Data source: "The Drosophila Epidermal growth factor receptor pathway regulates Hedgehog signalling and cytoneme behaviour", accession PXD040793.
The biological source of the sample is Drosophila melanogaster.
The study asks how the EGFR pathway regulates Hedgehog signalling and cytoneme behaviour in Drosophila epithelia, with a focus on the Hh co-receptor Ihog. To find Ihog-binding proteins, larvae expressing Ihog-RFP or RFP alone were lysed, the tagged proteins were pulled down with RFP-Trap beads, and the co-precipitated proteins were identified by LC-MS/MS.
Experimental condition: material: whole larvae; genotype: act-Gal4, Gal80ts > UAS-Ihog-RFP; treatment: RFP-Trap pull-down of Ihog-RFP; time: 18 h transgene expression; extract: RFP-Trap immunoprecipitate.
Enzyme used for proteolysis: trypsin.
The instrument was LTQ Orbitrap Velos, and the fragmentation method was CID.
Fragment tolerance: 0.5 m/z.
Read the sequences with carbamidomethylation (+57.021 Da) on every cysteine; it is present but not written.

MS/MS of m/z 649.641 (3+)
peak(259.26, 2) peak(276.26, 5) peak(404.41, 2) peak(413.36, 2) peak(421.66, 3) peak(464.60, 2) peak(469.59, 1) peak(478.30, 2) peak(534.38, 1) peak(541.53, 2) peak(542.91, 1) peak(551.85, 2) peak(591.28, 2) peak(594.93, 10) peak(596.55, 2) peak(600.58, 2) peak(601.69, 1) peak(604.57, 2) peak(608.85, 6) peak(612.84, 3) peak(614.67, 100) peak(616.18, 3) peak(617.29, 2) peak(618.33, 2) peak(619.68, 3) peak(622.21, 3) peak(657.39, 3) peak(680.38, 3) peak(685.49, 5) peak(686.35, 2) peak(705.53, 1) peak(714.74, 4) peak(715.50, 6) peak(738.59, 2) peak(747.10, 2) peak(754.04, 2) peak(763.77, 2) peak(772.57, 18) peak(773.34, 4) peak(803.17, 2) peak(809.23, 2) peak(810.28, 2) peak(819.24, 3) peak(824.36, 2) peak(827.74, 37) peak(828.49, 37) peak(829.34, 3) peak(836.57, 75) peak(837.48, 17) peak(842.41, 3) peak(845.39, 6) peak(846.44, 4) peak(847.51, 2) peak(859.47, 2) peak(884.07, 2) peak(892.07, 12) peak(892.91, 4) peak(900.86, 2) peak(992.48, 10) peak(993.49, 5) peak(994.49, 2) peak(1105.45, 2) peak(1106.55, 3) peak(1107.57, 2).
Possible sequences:
#1 FQQDDAHIFCAPEQIK (firm)
Mods: only the fixed ones; Explained intensity: 74%; Bond coverage: 8 of 15; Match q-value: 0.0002; From protein: threonine--tRNA ligase (ThrRS, Q8MRL7); Residues: 484-499; Protein's organism: Drosophila melanogaster; Measured neutral mass: 1945.901 Da
Annotated peaks: b2 at 276.26, b3 at 404.41, b9++ at 551.85, y15-H2O+++ at 594.93, y5 at 614.67, y11++ at 657.39, y6 at 685.49, y6 13C at 686.35, y13++ at 772.57, y14-H2O++ at 827.74, y7-NH3 at 828.49, y7-NH3 13C at 829.34, y14++ at 836.57, b7 at 842.41, y7 at 845.39, y7 13C at 846.44, b15-H2O++ or y15-NH3++ at 892.07, y8 at 992.48, y8 13C at 993.49